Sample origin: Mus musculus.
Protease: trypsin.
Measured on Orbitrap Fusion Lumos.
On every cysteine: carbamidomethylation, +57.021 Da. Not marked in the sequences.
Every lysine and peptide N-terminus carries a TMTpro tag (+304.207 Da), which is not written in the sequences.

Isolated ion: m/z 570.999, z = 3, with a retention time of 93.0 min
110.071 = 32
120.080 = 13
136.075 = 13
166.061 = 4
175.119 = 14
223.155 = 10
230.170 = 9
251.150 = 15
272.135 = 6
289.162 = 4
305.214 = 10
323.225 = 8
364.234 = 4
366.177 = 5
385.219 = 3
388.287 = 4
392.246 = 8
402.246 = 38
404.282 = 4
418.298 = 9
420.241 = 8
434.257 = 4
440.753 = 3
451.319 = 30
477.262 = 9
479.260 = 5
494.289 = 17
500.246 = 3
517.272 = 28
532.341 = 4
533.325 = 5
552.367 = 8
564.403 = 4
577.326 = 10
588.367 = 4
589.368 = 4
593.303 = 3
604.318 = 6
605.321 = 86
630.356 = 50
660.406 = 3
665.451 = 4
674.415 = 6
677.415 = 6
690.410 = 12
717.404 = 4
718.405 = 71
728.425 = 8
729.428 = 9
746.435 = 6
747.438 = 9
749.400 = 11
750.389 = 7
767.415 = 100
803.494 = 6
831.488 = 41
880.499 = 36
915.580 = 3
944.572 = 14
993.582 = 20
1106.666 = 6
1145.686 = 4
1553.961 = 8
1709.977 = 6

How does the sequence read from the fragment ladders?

The 3+ precursor at m/z 570.999 corresponds to a neutral mass of 1709.975 Da.

The y series is read from the C-terminus and starts from water plus a proton (19.018):
y1 175.119: +156.101 = R
y2 289.162: +114.043 = N
y3 402.246: +113.084 = L/I
y4 517.272: +115.026 = D
y5 630.356: +113.084 = L/I
y6 767.415: +137.059 = H
y7 880.499: +113.084 = L/I
y8 993.582: +113.083 = L/I
y9 1106.666: +113.084 = L/I
Spacing between the final y ion and MH+: 604.32 = maybe H + Y, or N + W, after taking off the terminal +304.21; order not shown

b ions read from the N-terminal end; the starting point is a proton (1.007):
b1 420.241: +419.234 = D with the terminal +304.21
b2 477.262: +57.021 = G
b3 605.321: +128.059 = Q
b4 718.405: +113.084 = L/I
b5 831.488: +113.083 = L/I
b6 944.572: +113.084 = L/I

Calculated mass 1709.975 Da; matched peptide DGQLLIHLDLNR. Telling L from I takes more than these masses.

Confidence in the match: 0.99
Explained peaks: 110.07: H immonium, 175.12: y(1), 223.16: internal IH-CO, 251.15: internal IH, 272.14: y(2)-NH3, 289.16: y(2), 305.21: tag ion, 364.23: internal LIH, 366.18: internal HLD, 385.22: y(3)-NH3, 392.25: a(1), 402.25: y(3), 420.24: b(1), 440.75: y(7)^2+, 477.26: b(2), 479.26: internal IHLD, 500.25: y(4)-NH3, 517.27: y(4), 577.33: a(3), 605.32: b(3), 630.36: y(5), 690.41: a(4), 718.41: b(4), 749.40: y(6)-H2O, 750.39: y(6)-NH3, 767.42: y(6), 803.49: a(5), 831.49: b(5), 880.50: y(7), 944.57: b(6), 993.58: y(8), 1106.67: y(9)